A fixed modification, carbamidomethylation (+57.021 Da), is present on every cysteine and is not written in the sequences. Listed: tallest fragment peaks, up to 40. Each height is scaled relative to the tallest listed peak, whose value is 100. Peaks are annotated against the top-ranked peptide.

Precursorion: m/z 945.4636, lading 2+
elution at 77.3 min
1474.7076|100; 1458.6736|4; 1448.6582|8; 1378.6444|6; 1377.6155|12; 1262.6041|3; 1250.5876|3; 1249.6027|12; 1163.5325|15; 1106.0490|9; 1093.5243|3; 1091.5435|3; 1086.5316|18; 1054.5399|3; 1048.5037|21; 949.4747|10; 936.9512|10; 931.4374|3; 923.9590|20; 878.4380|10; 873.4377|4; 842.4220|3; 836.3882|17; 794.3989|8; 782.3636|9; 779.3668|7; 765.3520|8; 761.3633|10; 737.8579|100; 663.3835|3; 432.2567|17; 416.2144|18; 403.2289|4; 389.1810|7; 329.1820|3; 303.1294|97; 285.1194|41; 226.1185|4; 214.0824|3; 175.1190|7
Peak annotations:
| m/z | ion |
|---|---|
| 175.1190 | y1 +R |
| 432.2567 | y4 +GSI |
| 765.3520 | y7 +MSD |
| 836.3882 | y8 +A |
| 949.4747 | y9 +L |
| 1086.5316 | y10 +H |
| 1249.6027 | y11 +Y |
| 1474.7076 | y13 +PQ |
| 737.8579 | y13++ |
| 794.3989 | y14++ +I |
| 873.4377 | y16++ +SA |
| 303.1294 | b3 +[Carbamyl]-TSA |
| 416.2144 | b4 +I |
| 1054.5399 | b9 |
| 1458.6736 | b13 |
| 214.0824 | b2-H2O |
| 285.1194 | b3-H2O |
| 936.9512 | precursor-NH3++ |
| 226.1185 | int PQ |
| 389.1810 | int PQY |
Top candidate: [Carbamyl]-TSAIPQYHLAMSDGSIR (confidence 99%)
Formula: C80H128N24O27S | Taxon: Homo sapiens

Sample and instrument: The specimen is from Homo sapiens. Conditions of this sample: strain: U2OS; treatment: hydroxyurea; time: 24 h; extract: His10-SUMO-2 conjugate purification (denaturing). Proteins were proteolysed with trypsin. The method of fragmentation was HCD.